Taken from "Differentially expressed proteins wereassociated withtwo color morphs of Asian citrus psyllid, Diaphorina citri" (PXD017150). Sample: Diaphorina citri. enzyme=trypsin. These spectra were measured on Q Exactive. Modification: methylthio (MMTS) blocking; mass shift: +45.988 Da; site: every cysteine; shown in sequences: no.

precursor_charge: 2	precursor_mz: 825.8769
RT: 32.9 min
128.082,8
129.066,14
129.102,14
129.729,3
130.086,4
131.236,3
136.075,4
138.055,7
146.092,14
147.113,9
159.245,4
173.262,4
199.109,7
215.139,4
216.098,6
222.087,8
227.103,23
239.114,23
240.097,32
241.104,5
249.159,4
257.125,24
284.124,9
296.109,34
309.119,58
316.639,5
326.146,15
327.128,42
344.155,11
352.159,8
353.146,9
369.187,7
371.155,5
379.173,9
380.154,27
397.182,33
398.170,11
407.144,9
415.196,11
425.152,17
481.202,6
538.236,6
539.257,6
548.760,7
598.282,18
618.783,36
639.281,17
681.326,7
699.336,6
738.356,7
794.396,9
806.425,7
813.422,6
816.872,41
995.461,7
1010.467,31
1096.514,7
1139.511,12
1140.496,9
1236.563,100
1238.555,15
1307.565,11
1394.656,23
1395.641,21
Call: QQSAPEGSQVTIECK (very strong, 99%)
PTMs: only the fixed ones; Elemental formula: C66H111N19O26S2; Calculated monoisotopic mass: 1649.7389 Da; Intensity explained: 64%; Bonds covered: 11 of 14; Protein: Basement membrane-specific heparan sulfate proteoglycan core protein (LOC103509453, A0A3Q0ITJ2); Location: 1700-1714; Taxon: Diaphorina citri; Neutral mass: 1649.739 Da; Order not fixed by the main ion series: G7-Q9
Peak labels: y1 147.113; y2 296.109; y3 425.152; y4 538.236; y5 639.281; y6 738.356; y9 1010.467; y10 1139.511; y11 1236.563; y11++ 618.783; b2 257.125; b3 344.155; b4 415.196; y1-H2O 129.102; y1-NH3 130.086; y3-H2O 407.144; b2-H2O 239.114; b2-NH3 240.097; b3-H2O 326.146; b3-NH3 327.128; b4-H2O 397.182; b4-NH3 398.170; precursor-H2O++ 816.872; int(PE-CO) 199.109; int(TI) 215.139; int(QS) 216.098; int(PE) 227.103; int(PEG) 284.124; int(PEGS) 371.155; int(PEGSQV) 598.282